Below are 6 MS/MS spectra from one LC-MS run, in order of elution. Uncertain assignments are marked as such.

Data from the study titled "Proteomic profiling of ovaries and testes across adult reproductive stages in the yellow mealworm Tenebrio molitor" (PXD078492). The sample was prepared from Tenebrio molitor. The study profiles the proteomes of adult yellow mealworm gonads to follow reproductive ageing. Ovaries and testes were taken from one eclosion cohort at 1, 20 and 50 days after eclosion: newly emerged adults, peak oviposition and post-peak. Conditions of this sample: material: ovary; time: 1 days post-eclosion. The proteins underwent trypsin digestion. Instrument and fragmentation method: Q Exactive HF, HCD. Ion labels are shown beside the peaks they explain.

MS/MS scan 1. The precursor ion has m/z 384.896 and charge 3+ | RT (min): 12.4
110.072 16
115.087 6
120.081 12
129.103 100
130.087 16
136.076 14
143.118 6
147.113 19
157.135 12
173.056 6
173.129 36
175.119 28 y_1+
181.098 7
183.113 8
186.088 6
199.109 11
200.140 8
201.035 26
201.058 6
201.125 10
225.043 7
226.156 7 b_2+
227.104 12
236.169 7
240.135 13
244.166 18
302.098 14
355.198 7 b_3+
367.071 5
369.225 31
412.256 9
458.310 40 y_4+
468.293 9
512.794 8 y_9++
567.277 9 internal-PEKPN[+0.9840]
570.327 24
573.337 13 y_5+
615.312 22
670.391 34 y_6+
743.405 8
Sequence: KPEKPN[+0.9840]GILR
Confidence: firm
Chemical formula: C51H89N15O15 | Backbone bonds with an ion: 7 of 9 | Neutral mass: 1151.666 Da

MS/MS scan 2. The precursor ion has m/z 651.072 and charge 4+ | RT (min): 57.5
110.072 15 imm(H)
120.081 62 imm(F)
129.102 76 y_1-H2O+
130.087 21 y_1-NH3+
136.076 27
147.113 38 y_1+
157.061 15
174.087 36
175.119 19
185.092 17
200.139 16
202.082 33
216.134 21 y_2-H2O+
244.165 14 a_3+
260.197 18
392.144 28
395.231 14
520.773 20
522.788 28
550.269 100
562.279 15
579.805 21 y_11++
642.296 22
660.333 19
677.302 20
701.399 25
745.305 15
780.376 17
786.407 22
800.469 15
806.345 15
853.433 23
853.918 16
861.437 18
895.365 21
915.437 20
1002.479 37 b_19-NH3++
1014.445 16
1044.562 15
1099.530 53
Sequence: ATVSHQGTIFNNGDHRLDGGAFASK selected as M+1
Confidence: tentative
Neutral mass: 2600.259 Da (M+1 peak)

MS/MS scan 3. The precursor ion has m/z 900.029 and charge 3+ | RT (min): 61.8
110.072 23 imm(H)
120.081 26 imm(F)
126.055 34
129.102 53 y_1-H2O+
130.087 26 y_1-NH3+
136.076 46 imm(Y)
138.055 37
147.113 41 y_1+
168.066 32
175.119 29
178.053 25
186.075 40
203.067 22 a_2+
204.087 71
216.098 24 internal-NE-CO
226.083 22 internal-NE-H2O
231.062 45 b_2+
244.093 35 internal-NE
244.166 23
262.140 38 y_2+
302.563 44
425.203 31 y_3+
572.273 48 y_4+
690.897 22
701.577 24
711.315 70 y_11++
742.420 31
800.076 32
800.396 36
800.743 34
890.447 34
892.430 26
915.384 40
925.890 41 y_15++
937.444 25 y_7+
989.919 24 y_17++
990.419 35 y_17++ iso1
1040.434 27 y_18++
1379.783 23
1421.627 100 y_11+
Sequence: DDSGNETGAGENEPEEEHEVFYDK selected as M+1
Confidence: good
Chemical formula: C111H157N29O50 | Backbone bonds with an ion: 10 of 23 | Neutral mass: 2697.065 Da (M+1 peak)

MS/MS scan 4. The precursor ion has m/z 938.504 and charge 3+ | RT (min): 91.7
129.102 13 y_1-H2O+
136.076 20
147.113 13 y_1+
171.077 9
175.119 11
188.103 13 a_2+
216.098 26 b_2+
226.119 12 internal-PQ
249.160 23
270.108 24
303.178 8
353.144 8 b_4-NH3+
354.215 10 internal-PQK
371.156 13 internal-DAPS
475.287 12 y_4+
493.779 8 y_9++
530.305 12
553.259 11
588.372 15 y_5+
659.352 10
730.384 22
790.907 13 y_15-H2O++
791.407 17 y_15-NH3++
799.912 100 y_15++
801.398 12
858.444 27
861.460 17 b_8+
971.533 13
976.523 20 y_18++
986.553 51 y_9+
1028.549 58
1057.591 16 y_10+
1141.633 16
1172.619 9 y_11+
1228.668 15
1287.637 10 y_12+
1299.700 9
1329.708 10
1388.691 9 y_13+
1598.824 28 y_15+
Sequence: NTGPLQIHPQKPLTDDAPSVDITNIK selected as M+1
Confidence: good
Chemical formula: C123H202N34O41 | Backbone bonds with an ion: 11 of 25 | Neutral mass: 2812.490 Da (M+1 peak)

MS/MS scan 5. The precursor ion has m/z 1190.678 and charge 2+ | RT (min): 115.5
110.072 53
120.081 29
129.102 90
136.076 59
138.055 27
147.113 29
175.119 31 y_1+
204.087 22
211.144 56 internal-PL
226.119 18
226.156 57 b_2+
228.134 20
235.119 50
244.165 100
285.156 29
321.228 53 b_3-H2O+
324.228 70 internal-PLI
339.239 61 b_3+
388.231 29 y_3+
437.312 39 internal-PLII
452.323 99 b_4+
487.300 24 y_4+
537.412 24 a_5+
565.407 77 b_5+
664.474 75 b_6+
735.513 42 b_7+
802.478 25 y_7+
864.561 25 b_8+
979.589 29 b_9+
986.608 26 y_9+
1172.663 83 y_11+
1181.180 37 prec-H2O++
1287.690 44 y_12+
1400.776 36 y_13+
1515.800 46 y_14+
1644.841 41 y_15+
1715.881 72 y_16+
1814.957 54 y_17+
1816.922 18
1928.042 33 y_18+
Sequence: KPLIIVAEDIDGEALTTLVVNR selected as M+1
Confidence: firm
Chemical formula: C106H183N27O34 | Backbone bonds with an ion: 15 of 21 | Neutral mass: 2379.341 Da (M+1 peak)

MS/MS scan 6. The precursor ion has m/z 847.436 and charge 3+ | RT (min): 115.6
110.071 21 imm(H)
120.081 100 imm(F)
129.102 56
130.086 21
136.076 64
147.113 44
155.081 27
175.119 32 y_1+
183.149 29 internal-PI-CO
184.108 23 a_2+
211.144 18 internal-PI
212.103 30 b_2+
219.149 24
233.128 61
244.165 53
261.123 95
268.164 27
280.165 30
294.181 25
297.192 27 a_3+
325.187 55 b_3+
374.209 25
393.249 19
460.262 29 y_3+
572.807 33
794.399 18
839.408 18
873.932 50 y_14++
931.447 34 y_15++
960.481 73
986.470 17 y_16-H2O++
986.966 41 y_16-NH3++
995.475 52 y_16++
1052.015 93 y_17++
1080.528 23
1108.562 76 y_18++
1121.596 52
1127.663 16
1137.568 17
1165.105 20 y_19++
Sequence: [+57.0215]-GPILLQDNAFIEELAHFDRER
Confidence: speculative
Neutral mass: 2539.286 Da